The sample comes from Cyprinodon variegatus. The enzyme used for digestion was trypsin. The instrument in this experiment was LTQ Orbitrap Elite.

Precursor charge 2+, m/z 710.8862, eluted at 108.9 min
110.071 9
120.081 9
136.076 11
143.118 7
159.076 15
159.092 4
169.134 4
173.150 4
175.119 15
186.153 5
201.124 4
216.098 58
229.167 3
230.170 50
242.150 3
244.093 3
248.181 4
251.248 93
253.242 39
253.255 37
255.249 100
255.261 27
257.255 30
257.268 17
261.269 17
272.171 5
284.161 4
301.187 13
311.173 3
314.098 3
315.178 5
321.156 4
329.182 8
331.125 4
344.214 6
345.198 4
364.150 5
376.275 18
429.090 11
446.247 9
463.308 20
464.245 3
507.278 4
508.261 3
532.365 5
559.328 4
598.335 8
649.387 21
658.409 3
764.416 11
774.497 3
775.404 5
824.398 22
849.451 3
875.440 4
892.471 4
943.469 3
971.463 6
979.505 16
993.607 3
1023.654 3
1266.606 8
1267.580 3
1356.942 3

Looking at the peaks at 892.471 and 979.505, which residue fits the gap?
The separation is 87.034, consistent with serine (S) at residue mass 87.032.

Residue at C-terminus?
Lysine (K)

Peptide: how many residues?
11 amino acid residues.

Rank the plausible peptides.
SAGLLSQDWSK(tmt)
How sure: 0.99
Next best: none close

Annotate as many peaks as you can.
b2 159.076, imm. W 159.092, b3 216.098, tag ion 230.170, internal AGL 242.150, a4 301.187, b4-H2O 311.173, b4 329.182, internal SQD 331.125, y1 376.275, y2 463.308, y3 649.387, y4 764.416, y5-NH3 875.440, y5 892.471, y6 979.505

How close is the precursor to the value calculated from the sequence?
Error +1.2 ppm vs. calculated m/z 710.8853.